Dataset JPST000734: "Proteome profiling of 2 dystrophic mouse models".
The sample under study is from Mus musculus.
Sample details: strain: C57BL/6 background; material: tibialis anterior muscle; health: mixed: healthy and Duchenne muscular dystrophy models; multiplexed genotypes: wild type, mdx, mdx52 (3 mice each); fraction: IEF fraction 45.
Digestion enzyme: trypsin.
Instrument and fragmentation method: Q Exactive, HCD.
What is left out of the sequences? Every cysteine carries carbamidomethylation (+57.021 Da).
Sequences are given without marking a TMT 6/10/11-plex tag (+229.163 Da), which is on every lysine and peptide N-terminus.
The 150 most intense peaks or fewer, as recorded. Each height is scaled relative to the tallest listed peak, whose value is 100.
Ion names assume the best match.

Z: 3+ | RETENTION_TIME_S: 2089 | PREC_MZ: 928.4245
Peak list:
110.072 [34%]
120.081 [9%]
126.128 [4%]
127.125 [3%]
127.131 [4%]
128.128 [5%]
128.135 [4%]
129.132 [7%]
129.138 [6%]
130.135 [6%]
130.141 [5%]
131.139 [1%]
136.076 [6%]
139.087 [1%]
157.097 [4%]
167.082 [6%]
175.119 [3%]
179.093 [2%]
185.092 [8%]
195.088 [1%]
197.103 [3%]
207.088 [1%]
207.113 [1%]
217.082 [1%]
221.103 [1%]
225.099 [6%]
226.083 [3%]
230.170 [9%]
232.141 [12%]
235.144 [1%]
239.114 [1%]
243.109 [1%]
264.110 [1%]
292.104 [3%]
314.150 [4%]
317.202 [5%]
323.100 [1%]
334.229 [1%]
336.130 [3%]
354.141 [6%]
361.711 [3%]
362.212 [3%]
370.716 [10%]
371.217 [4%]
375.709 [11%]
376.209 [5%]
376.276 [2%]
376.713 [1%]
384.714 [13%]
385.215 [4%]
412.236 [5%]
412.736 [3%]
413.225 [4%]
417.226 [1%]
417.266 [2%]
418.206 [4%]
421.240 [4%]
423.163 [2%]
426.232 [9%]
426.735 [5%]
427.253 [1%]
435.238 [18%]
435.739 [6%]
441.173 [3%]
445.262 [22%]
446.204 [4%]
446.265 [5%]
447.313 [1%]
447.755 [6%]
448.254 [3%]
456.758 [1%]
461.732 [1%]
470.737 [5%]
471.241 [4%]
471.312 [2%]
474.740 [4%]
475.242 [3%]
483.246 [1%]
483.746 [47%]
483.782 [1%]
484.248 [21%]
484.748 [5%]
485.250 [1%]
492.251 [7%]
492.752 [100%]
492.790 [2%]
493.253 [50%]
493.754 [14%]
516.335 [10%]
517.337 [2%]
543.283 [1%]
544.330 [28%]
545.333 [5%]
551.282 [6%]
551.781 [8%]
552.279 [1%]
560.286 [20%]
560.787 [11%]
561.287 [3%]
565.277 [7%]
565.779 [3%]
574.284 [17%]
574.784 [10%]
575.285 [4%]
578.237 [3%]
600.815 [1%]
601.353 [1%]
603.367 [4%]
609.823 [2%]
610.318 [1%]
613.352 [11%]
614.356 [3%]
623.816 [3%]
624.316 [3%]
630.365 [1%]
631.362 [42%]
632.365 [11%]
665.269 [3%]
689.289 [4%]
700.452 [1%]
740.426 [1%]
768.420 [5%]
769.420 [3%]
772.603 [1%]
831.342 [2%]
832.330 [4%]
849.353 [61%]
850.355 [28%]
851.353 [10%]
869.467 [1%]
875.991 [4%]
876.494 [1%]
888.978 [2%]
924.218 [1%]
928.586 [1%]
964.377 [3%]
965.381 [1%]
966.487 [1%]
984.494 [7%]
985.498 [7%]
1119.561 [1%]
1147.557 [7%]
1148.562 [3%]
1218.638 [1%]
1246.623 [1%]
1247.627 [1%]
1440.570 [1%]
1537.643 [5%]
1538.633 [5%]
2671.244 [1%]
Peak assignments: 175.119 y1 +R, 232.141 y2 +G, 418.206 y4 +GE, 578.237 y5 +C, 665.269 y6 +S, 849.353 y8 +PS, 964.377 y9 +D, 1440.570 y13, 1537.643 y14 +P, 317.202 b1 +S, 445.262 b2 +Q, 544.330 b3 +V, 631.362 b4 +S, 768.420 b5 +H, 384.714 b5^2+, 869.467 b6 +T, 435.238 b6^2+, 984.494 b7 +D, 492.752 b7^2+, 1147.557 b8 +Y, 574.284 b8^2+, 1246.623 b9 +V, 623.816 b9^2+, 831.342 y8-18, 832.330 y8-17, 427.253 b2-18, 613.352 b4-18, 375.709 b5-18^2+, 426.232 b6-18^2+, 966.487 b7-18, 483.746 b7-18^2+, 565.277 b8-18^2+, 417.266 a2, 516.335 a3, 603.367 a4, 740.426 a5, 1119.561 a8, 1218.638 a9, 157.097 int. PS-28, 167.082 int. PS-18, 185.092 int. PS, 197.103 int. SH-28, 207.088 int. SH-18, 217.082 int. TD, 221.103 int. HT-18, 225.099 int. SH, 239.114 int. HT, 243.109 int. NQ, 336.130 int. HTD-18, 354.141 int. HTD, 441.173 int. SHTD, 446.204 int. PSFN, 689.289 int. PSFNQD, 110.072 H immonium, 120.081 F immonium, 136.076 Y immonium, 230.170 whole tag, 126.128 reporter ion, 127.125 reporter ion, 127.131 reporter ion, 128.128 reporter ion, 128.135 reporter ion, 129.132 reporter ion, 129.138 reporter ion, 130.135 reporter ion, 130.141 reporter ion, 131.139 reporter ion, 376.209 b5-18^2+ M+1, 376.713 b5-18^2+ M+2, 385.215 b5^2+ M+1, 426.735 b6-18^2+ M+1, 435.739 b6^2+ M+1, 446.265 b2 M+1, 484.248 b7-18^2+ M+1, 484.748 b7-18^2+ M+2, 485.250 b7-18^2+ M+3, 493.253 b7^2+ M+1, 493.754 b7^2+ M+2, 517.337 a3 M+1, 545.333 b3 M+1, 565.779 b8-18^2+ M+1, 574.784 b8^2+ M+1, 575.285 b8^2+ M+2, 614.356 b4-18 M+1, 624.316 b9^2+ M+1, 632.365 b4 M+1, 769.420 b5 M+1, 850.355 y8 M+1, 851.353 y8 M+2, 965.381 y9 M+1, 985.498 b7 M+1, 1148.562 b8 M+1, 1247.627 b9 M+1
Suggested sequence: SQVSHTDYVPSFNQDPSSCGEGR, probability 0.99
Mods: only the fixed ones
Formula: C113[13C]4H176N33[15N]O43S
Monoisotopic mass: 2782.2456 Da
Matched intensity: 83%
Taxon: Mus musculus
Order not fixed by the main ion series: S11-Q14, P16-S17, G20-E21